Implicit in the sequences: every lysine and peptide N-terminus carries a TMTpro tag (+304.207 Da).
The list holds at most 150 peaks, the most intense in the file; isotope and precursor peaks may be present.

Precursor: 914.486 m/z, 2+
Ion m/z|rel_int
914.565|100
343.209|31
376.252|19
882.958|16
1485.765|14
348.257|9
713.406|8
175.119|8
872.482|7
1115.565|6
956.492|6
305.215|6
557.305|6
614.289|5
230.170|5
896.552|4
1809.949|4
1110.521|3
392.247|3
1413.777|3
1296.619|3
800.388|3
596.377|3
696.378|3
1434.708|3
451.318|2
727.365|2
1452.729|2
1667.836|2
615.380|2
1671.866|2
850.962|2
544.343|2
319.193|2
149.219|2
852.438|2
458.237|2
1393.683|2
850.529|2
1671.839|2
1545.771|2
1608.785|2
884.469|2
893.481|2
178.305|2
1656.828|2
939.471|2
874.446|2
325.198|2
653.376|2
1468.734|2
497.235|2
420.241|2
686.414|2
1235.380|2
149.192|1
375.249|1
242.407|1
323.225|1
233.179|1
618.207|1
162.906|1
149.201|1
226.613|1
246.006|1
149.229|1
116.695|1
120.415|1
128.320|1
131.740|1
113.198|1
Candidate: APAAAADAGDVRDPAR
Certainty: firm, 99%
Modifications: only the fixed ones
Monoisotopic mass: 1826.9560 Da
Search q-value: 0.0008
Protein: Uncharacterized protein C1orf198 homolog (Q8C3W1)
Location: 79-94
Neutral mass: 1826.957 Da
Peak annotations: y1 = 175.119; tag ion = 305.215; y3-18 = 325.198; y3 = 343.209; a1 = 348.257; b1 = 376.252; y4 = 458.237; internal PAAAAD = 497.235; b3 = 544.343; b4 = 615.380; b5 = 686.414; y6-17 = 696.378; y6 = 713.406; b7 = 872.482; y9-17 = 939.471; y9 = 956.492; b10 = 1115.565; y15-18 = 1434.708; y15 = 1452.729; b13-17 = 1468.734; b13 = 1485.765

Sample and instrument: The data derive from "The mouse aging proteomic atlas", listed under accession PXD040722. Sample species: Mus musculus. Tissue pulverised in liquid nitrogen; whole-tissue lysate in Laemmli buffer or low-soluble fraction after SDS/water washes; S-Trap trypsin digestion, TMT16plex labelling, high-pH RP fractionation; nano-LC C18 on Orbitrap Fusion Lumos, positive DDA. Sample conditions: strain: C57BL/6J; genotype: wild type; mixed in run: ages 6, 15, 24 and 30 months. Digestion of the proteins employed trypsin. The instrument was Orbitrap Fusion Lumos.